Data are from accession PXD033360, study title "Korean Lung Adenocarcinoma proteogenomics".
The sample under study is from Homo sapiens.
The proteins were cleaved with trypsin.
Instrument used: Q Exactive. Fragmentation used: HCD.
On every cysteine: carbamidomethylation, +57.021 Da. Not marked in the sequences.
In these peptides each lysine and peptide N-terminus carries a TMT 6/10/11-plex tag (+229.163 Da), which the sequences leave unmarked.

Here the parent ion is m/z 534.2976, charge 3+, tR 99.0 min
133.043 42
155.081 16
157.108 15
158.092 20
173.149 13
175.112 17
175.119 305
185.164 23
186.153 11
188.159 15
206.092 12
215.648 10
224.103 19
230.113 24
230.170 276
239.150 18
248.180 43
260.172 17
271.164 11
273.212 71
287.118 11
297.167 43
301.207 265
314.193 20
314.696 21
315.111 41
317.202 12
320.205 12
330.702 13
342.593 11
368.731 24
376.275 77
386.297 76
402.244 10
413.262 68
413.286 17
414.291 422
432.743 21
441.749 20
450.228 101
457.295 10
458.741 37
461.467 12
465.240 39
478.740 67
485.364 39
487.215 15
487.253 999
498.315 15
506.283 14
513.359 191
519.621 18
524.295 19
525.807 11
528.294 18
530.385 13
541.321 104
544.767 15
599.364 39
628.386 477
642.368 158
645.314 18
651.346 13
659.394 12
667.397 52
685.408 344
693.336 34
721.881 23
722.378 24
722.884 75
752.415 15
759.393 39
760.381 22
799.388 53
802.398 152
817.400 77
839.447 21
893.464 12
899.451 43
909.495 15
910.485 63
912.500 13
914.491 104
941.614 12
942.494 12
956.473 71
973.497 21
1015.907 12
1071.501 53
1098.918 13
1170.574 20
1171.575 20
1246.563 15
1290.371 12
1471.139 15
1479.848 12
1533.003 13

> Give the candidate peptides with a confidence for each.
  ALVDGPCTQVRR (99%)

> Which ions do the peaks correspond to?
{"133.043": "Imm-C(cam)", "155.081": "int GP", "157.108": "y1-H2O", "158.092": "y1-NH3", "175.119": "y1", "215.648": "y3 2+", "230.113": "int TQ", "230.170": "tag ion", "271.164": "y4-NH3 2+", "273.212": "a1", "301.207": "b1", "314.193": "y2-NH3", "315.111": "int GPC", "386.297": "a2", "413.262": "y3-NH3", "414.291": "b2", "450.228": "y7-NH3 2+", "458.741": "y7 2+", "478.740": "y8-NH3 2+", "485.364": "a3", "487.253": "y8 2+", "513.359": "b3", "528.294": "precursor-H2O 3+", "541.321": "y4-NH3", "544.767": "y9 2+", "628.386": "b4", "642.368": "y5-NH3", "659.394": "y5", "667.397": "b5-H2O", "685.408": "b5", "802.398": "y6-NH3", "899.451": "y7-NH3", "914.491": "a7", "942.494": "b7", "956.473": "y8-NH3", "973.497": "y8", "1071.501": "y9-NH3", "1170.574": "y10-NH3", "1171.575": "y10-NH3 isotope"}

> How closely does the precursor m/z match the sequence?
From the calculated m/z, 534.2979, an error of -0.5 ppm follows.

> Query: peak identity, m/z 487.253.
The signal at m/z 487.253 is annotated y8 2+: the last 8 residues (GPCTQVRR), charge 2+.

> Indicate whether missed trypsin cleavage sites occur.
Yes: after R11 (1 in all).

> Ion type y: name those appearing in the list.
y1, y3, y5, y7, y8 and y9.